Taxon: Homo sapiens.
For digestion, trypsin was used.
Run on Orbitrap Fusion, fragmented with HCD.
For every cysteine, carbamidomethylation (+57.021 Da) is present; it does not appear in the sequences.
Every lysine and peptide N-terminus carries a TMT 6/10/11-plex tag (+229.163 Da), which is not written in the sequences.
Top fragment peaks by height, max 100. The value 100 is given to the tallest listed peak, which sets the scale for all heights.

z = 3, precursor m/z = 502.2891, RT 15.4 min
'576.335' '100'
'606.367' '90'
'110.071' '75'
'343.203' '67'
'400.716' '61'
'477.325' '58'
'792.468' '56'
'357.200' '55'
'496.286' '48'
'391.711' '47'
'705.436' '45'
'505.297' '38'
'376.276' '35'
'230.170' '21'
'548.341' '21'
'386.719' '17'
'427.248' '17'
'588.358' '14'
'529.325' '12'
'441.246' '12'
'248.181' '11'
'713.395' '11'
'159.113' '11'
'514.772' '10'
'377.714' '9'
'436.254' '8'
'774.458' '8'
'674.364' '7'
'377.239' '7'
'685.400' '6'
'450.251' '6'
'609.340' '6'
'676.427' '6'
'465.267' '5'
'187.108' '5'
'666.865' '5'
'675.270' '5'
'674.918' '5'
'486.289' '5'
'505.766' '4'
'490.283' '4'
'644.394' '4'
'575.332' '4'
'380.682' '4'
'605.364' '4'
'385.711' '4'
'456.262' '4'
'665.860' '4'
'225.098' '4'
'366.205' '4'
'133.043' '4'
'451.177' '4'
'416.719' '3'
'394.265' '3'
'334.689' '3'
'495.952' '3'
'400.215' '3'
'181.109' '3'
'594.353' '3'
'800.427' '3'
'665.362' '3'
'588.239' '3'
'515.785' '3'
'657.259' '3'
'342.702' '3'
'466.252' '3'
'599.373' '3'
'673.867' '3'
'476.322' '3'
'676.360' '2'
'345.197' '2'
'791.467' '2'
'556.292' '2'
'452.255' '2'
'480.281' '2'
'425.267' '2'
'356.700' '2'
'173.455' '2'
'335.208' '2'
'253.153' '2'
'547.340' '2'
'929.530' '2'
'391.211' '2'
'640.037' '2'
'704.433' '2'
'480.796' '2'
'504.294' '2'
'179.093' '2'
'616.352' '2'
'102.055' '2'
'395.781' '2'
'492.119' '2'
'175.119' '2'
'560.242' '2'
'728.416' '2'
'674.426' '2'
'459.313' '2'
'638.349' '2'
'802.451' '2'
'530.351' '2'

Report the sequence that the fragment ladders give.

The uncharged mass of the precursor at m/z 502.2891 (3+) is 1503.845 Da.

y ladder from the C-terminus, baseline water + proton = 19.018:
y1 376.276: +357.258 = K(+229.16)
y2 477.325: +101.049 = T
y3 606.367: +129.042 = E
y4 705.436: +99.069 = V
y5 792.468: +87.032 = S
y6 929.530: +137.062 = H
From the last y ion to the whole peptide (MH+): 575.32 = a gap that this step does not resolve

From a start of one proton (1.007), the b ions read from the N-terminal end:
b1 377.239: +376.232 = F with the terminal +229.16
b2 505.297: +128.058 = Q
b3 576.335: +71.038 = A
b4 713.395: +137.060 = H
b5 800.427: +87.032 = S

It matches FQAHSVETK, which is 1503.845 Da by calculation.

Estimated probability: 0.99
Fragment annotation: 102.055 = imm E; 110.071 = imm H; 159.113 = int SV-CO; 187.108 = int SV; 225.098 = int HS; 230.170 = tag ion; 357.200 = b4++; 376.276 = y1; 377.239 = b1; 391.711 = b5-H2O++; 400.716 = b5++; 441.246 = b6-H2O++; 450.251 = b6++; 456.262 = y6-H2O++; 459.313 = y2-H2O; 465.267 = y6++; 477.325 = y2; 496.286 = parent-H2O+++; 505.297 = b2; 505.766 = b7-H2O++; 514.772 = b7++; 548.341 = a3; 556.292 = b8-H2O++; 576.335 = b3; 588.358 = y3-H2O; 606.367 = y3; 685.400 = a4; 705.436 = y4; 713.395 = b4; 774.458 = y5-H2O; 792.468 = y5; 800.427 = b5; 929.530 = y6